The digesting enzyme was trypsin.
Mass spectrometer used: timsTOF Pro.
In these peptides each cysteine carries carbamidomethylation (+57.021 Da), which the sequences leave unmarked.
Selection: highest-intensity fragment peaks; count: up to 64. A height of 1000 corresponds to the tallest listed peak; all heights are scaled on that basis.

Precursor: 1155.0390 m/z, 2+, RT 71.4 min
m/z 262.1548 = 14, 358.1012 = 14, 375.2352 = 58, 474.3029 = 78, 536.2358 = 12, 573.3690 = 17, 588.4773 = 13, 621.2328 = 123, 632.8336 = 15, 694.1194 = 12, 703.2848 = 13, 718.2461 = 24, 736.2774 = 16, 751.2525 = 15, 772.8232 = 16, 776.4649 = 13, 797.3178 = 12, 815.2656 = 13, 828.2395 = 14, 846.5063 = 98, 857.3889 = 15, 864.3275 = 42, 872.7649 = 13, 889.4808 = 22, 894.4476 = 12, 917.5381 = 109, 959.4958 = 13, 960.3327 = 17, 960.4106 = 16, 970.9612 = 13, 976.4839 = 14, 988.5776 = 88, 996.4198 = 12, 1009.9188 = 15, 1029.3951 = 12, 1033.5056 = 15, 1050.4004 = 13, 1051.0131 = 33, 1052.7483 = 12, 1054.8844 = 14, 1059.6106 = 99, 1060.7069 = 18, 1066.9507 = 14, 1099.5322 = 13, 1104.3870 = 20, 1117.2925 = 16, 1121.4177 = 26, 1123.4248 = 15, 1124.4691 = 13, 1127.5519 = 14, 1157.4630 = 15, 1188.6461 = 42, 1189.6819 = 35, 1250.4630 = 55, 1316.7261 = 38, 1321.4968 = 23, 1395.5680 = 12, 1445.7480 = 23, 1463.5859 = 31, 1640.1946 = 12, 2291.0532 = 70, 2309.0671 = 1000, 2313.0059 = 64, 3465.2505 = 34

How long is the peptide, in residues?
The peptide has 22 residues.

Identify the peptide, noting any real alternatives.
SCMEINEEGAEAAAATTVVISR - firm, 99%

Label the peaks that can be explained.
y2	262.15
y3	375.24
y4	474.30
y5	573.37
y8	846.51
y9	917.54
y10	988.58
y11	1059.61
y12	1188.65
y14	1316.73
y15	1445.75
b5	621.23
b7	864.33
b9	1050.40
b10	1121.42
b11	1250.46
b12	1321.50
b14	1463.59
b6-NH3	718.25
b10-NH3	1104.39
precursor	2309.07

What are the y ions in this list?
y2, y3, y4, y5, y8, y9, y10, y11, y12, y14 and y15.

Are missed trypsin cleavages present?
None present.

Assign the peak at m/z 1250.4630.
m/z 1250.4630: b11, the first 11 residues (SCMEINEEGAE), charge 1+.

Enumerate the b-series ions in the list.
b5, b7, b9, b10, b11, b12 and b14.